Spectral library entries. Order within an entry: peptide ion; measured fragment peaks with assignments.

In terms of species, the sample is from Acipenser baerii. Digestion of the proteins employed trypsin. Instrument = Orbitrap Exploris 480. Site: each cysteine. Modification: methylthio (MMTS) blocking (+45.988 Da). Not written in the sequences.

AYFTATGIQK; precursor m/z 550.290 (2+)
101.071 4 imm(Q)
110.071 9
120.081 27 imm(F)
129.099 37
136.075 41 imm(Y)
147.104 16
159.077 2
173.128 100
176.112 3
183.149 2
187.142 44
201.123 16
207.113 49 a2
209.089 3
215.138 5
221.117 7
226.118 21
231.112 2
235.108 17 b2
243.145 8
246.184 5
249.125 3
251.151 4
258.144 7 y2-NH3
275.172 9 y2
283.146 3
285.228 2
286.140 2
295.141 3
302.150 2
313.152 5
315.205 5
319.111 5
322.185 9
330.170 3
351.204 2
366.176 14
445.273 8 y4
505.175 4
546.324 13 y5
592.282 10
599.375 7
617.363 22 y6
663.316 8
718.410 33 y7
750.348 19
786.348 9
821.387 15
841.517 10
847.472 5 y8-H2O
865.477 31 y8
884.507 12
934.476 6
1031.522 61
1031.529 4
1159.616 3
1447.730 9
Conf.: almost certain

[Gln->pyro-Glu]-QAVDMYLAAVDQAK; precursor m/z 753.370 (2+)
101.070 4 imm(Q)
106.125 3
110.071 20
113.059 4
120.080 17
129.102 7 y1-H2O
131.070 21
136.076 13 imm(Y)
149.081 13
155.083 5 a2
159.091 5
166.087 5
169.127 18
175.119 6
187.144 4
197.118 16
201.123 5 y2-NH3
203.127 11
207.098 8
215.103 18 internal VD
218.149 6 y2
232.141 4
237.122 8
242.150 9 internal AAV
244.091 5 internal DQ
249.162 4
282.144 14 b3
293.200 38
298.174 7
310.177 8
320.426 4
328.189 13
342.157 4
346.192 13
351.169 7
397.172 100 b4
435.187 4
447.258 4
452.213 22
461.236 26 y4
479.253 5
500.215 4 a5
524.260 7
528.211 31 b5
560.302 11 y5
631.341 30 y6
691.280 18 b6
702.381 55 y7
725.419 15
736.333 21
815.465 46 y8
978.524 36 y9
1000.456 19
Conf.: almost certain

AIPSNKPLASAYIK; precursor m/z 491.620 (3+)
129.101 47 y1-H2O
136.075 18 imm(Y)
147.112 22 y1
157.130 100
185.119 27
202.083 3 internal SN
209.092 5
226.118 12
243.144 9 internal NK
249.159 2
260.196 10 y2
281.127 7 internal PSN-H2O
295.140 2
299.135 6 internal PSN
305.189 8
313.150 5
330.177 5 internal SNK
419.742 4
427.230 14 internal PSNK
494.296 3 y4
581.328 16 y5
603.313 12 internal PLASAY
652.367 20 y6
680.411 9 a7
708.408 4 b7
765.451 11 y7
862.503 87 y8
862.517 5
866.471 12
866.476 10
990.598 5 y9
990.601 7
1001.534 8
1029.534 12
1104.640 4 y10
1191.673 26 y11
1288.721 53
1288.728 32 y12
Conf.: almost certain

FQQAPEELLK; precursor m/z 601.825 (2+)
101.070 8 imm(Q)
120.081 100 imm(F)
132.080 3
136.076 2
147.113 11 y1
155.081 1
157.096 1
159.090 15
165.102 45
170.060 7
172.109 2 internal QA-CO
185.151 9
200.104 3 internal QA
213.158 5
218.149 3
227.098 7
240.097 5
242.093 6
248.139 3 a2
257.124 2 internal QQ
259.112 13
259.145 6
276.134 33 b2
293.161 2
356.146 20 internal PEE
373.282 5 y3
387.164 3 b3-NH3
404.192 8 b3
469.229 15 internal PEEL
502.322 7 y4
538.210 7
540.268 5
554.309 4
582.313 7 internal PEELL
620.291 7
653.353 3
668.325 3
728.419 66 y6
781.419 4
799.457 35 y7
806.367 4
903.419 7
903.426 5
909.500 5 y8-H2O
910.490 33 y8-NH3
927.514 24 y8
990.457 6
1017.365 8
1021.519 2
1037.559 12 y9-H2O
1038.544 12
1088.588 3
1203.627 9
Conf.: almost certain

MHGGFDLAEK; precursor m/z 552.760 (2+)
101.076 27
102.052 13
104.053 17 imm(M)
110.072 92 imm(H)
112.088 5
116.071 12
120.081 13 imm(F)
129.098 100
130.087 38 y1-NH3
136.076 20
143.106 24
147.113 57 y1
157.134 10 internal LA-CO
159.089 24
166.061 29
170.060 11
173.129 4
175.118 24
183.135 13
185.129 13 internal LA
196.128 29
197.128 16
199.182 6
201.124 18
214.156 20
221.094 15
226.100 13
241.114 29 a2
242.146 14
252.080 29
253.167 5
258.146 20 y2-H2O
261.156 12
265.119 7
267.120 12
269.107 79 b2
276.156 16 y2
289.162 24
295.177 8
322.188 34
347.192 16 y3
361.184 6
377.147 12 internal GGFD
445.205 7
447.270 6
460.274 17 y4
501.223 5
514.205 13
518.236 12
535.245 34
543.253 7
544.780 16
610.210 8
645.248 19 b6
681.297 62
698.325 12
779.396 15 y7
794.376 32
836.416 99 y8
865.413 72
973.474 89 y9
Conf.: almost certain

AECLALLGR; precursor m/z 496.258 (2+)
102.055 20 imm(E)
105.539 9
110.071 9
112.586 8
120.081 48
133.086 10
136.076 100
149.081 11
155.083 9
173.093 30 a2
175.120 11 y1
177.103 25
183.416 8
197.129 9
201.087 35 b2
205.098 13
235.093 10
261.134 20
266.305 8
292.130 14
293.195 15
334.124 8 internal CLA
345.226 17 y3
350.083 9 b3
361.189 13
458.307 16 y4
459.816 13
529.348 55 y5
791.424 59 y7
Conf.: almost certain